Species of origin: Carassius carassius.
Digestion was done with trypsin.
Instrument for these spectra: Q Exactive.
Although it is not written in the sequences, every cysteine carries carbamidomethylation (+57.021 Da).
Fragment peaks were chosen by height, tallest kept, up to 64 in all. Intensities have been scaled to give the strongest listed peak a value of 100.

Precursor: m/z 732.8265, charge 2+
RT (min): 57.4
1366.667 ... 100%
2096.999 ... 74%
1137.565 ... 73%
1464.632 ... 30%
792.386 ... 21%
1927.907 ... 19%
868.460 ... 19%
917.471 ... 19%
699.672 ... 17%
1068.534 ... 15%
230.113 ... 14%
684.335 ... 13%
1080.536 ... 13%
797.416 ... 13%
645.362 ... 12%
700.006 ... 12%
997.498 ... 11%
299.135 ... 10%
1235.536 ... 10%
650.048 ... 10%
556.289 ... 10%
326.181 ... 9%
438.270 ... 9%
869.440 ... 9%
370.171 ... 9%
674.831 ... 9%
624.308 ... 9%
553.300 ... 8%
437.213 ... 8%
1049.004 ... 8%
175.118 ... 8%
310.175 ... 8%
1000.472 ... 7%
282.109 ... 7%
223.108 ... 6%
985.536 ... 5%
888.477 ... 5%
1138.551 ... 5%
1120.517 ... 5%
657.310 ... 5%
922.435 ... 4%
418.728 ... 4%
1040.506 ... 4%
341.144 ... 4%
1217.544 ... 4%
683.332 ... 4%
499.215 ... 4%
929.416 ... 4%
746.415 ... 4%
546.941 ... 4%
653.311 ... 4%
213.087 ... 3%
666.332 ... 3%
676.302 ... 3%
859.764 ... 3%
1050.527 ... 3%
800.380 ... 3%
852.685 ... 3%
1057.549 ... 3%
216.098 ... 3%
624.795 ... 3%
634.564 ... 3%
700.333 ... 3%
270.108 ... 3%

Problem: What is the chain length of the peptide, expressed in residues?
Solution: 12 amino acid residues.

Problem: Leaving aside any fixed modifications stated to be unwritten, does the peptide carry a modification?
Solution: Yes, list phosphorylation on S3.

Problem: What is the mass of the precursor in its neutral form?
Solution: Result 1463.638 Da; calc: (m/z − 1.00728) × 2.

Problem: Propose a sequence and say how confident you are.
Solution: TQS[+79.9663]AEAIMDKYK
Match probability: 99%

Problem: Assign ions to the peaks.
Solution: y2 at 310.175; y3 at 438.270; y4 at 553.300; y5 at 684.335; y6 at 797.416; y7 at 868.460; y8 at 997.498; y9 at 1068.534; y10 at 1235.536; b2 at 230.113; y5-H2O at 666.332; y9-H2O at 1050.527; y10-H3PO4 at 1137.565; b2-NH3 at 213.087; b3-H3PO4 at 299.135; b4-H3PO4 at 370.171; b5-H3PO4 at 499.215; b7-H3PO4 at 683.332; precursor at 1464.632

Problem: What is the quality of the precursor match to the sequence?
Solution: Expected m/z 732.8257; deviation +1.2 ppm.

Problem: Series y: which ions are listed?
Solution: y2, y3, y4, y5, y6, y7, y8, y9 and y10.